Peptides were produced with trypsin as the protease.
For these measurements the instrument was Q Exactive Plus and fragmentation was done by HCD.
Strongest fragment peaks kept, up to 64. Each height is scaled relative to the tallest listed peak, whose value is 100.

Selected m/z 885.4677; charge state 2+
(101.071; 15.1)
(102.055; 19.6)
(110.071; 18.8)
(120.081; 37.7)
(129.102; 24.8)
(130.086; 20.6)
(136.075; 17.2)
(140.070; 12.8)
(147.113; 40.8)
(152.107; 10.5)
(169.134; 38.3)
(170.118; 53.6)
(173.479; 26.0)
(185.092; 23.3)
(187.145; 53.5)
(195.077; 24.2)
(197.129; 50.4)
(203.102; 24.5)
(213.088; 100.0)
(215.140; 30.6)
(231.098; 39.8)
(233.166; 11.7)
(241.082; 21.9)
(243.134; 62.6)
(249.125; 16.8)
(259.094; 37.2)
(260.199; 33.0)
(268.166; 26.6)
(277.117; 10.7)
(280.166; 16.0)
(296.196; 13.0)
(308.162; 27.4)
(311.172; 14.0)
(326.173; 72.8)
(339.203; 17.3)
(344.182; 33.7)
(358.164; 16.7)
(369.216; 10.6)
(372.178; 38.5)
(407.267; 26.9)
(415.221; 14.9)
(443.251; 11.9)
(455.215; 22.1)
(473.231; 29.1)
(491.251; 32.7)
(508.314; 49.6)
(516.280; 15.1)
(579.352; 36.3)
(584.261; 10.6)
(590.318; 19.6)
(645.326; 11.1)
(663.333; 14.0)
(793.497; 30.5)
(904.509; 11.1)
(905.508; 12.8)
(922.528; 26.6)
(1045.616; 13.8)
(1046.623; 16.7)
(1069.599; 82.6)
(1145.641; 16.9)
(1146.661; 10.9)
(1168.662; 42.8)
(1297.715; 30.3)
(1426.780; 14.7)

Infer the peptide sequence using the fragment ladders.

Precursor at m/z 885.4677 and 2+, hence neutral mass 1768.921 Da.

Series: y; read from: C-terminus; start: water plus a proton (19.018):
y1 147.113: +128.095 = K
y2 260.199: +113.086 = L/I
y3 407.267: +147.068 = F
y4 508.314: +101.047 = T
y5 579.352: +71.038 = A
y? 793.497: +214.145 = maybe L/I + T; order not shown
y? 922.528: +129.031 = E
y? 1069.599: +147.071 = F
y? 1168.662: +99.063 = V
y? 1297.715: +129.053 = E
From the end of the y ladder to the whole peptide (MH+): 472.21 = a stretch that the mass alone does not identify

b ladder from the N-terminus, baseline proton = 1.007:
b2 231.098: +230.091 = maybe E + T, or M + V; order not shown
b3 344.182: +113.084 = L/I
b4 473.231: +129.049 = E

These singly charged ions give only part of the sequence: [230.091 Da]LEEVFE[214.145 Da]ATFLK. Mass does not tell L from I, so L stands for either.

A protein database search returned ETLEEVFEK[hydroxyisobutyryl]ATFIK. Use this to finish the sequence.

Gap 230.091 -> ET (230.090)
Gap 214.145 -> K[hydroxyisobutyryl] (214.132)
The whole peptide comes to 1768.913 Da, against 1768.921 measured.

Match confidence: 0.90
Peaks accounted for:
102.055 → a1
120.081 → immonium F
129.102 → y1-18
130.086 → y1-17
147.113 → y1
187.145 → int TL-28
197.129 → int TL-18
203.102 → a2
213.088 → b2-18
215.140 → int TL
231.098 → b2
241.082 → int EE-18
243.134 → int LE
249.125 → int TF
259.094 → int EE
260.199 → y2
326.173 → b3-18
344.182 → b3
358.164 → int EEV
372.178 → int LEE
407.267 → y3
415.221 → int EK[hydroxyisobutyryl]A
455.215 → b4-18
473.231 → b4
491.251 → int FEK[hydroxyisobutyryl]
508.314 → y4
579.352 → y5
584.261 → b5-18
590.318 → int VFEK[hydroxyisobutyryl]
793.497 → y6
904.509 → y7-18
905.508 → y7-17
922.528 → y7
1069.599 → y8
1168.662 → y9
1297.715 → y10